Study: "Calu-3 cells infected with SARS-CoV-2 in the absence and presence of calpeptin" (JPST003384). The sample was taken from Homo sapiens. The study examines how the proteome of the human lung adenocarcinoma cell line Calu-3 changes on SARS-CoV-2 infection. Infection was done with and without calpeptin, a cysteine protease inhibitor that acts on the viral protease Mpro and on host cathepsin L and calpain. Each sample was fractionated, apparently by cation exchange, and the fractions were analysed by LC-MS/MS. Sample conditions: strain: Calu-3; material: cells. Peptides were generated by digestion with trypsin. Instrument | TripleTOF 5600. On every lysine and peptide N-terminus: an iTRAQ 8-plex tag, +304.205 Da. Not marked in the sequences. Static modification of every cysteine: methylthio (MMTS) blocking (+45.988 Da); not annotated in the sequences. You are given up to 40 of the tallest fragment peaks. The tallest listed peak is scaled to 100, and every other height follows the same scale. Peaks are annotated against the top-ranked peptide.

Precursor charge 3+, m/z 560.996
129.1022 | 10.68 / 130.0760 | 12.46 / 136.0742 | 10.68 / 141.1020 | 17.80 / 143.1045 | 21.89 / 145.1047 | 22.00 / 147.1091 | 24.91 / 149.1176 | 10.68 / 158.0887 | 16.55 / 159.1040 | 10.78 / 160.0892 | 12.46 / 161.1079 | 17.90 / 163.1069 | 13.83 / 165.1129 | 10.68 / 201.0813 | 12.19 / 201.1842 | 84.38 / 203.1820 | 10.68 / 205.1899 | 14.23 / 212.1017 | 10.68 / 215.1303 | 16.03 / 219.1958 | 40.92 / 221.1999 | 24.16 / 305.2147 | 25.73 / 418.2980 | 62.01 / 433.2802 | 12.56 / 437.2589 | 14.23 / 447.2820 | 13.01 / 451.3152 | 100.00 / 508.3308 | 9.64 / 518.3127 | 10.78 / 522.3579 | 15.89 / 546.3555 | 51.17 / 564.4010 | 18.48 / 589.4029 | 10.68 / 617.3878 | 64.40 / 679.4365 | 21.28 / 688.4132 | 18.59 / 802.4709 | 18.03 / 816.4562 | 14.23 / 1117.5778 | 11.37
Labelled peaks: y1+ +K 451.3152, y2+ +I 564.4010, y3+ +D 679.4365, b1+ +L 418.2980, b2+ +Q 546.3555, b3+ +A 617.3878, b5+ +AN 802.4709, b8+ +AED 1117.5778, a3+ 589.4029, tag ion 305.2147
Best candidate: LQAANAEDIK
Confidence in the match: very strong
Next best: none
PTMs: only the fixed ones; Calculated mass: 1679.9668 Da; Backbone bonds with an ion: 7 of 9; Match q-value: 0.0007; Protein match: Nucleobindin-1 (NUCB1, Q02818); Taxon: Homo sapiens; Precursor neutral mass: 1679.966 Da; Order not fixed by the main ion series: A4-N5, A6-E7